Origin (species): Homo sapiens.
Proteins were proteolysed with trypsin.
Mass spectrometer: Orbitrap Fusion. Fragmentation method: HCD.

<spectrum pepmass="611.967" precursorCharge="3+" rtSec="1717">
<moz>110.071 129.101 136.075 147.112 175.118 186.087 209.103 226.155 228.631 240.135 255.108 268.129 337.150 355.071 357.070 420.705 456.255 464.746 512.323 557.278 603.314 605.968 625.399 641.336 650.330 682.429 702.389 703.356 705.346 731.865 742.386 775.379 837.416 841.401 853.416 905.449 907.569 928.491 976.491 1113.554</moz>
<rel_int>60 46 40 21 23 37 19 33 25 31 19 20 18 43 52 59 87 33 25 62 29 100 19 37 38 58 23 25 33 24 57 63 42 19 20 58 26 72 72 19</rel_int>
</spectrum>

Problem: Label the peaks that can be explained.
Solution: 175.118 = y(1) | 456.255 = y(4) | 228.631 = y(4)++ | 641.336 = y(6) | 742.386 = y(7) | 905.449 = y(8) | 976.491 = y(9) | 1113.554 = y(10) | 557.278 = y(10)++ | 650.330 = y(12)++ | 731.865 = y(13)++ | 775.379 = y(14)++ | 853.416 = y(16)++ | 186.087 = b(2) | 268.129 = b(3)-NH3 | 841.401 = b(8)-NH3 | 420.705 = b(8)-H2O++ | 605.968 = p-H2O+++ | 209.103 = int HA | 110.071 = imm H | 136.075 = imm Y

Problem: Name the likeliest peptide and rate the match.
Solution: QGVSYSVHAYTGQPSPR
Assignment confidence: very high, 99%

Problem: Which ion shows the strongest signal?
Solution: The peak at m/z 605.968 belongs to p-H2O+++, i.e. the whole peptide after loss of water.

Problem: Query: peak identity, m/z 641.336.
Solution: m/z: 641.336 | Ion: y(6) | Description: the last 6 residues (GQPSPR), charge 1+

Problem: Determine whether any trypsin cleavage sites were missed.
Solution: It has none.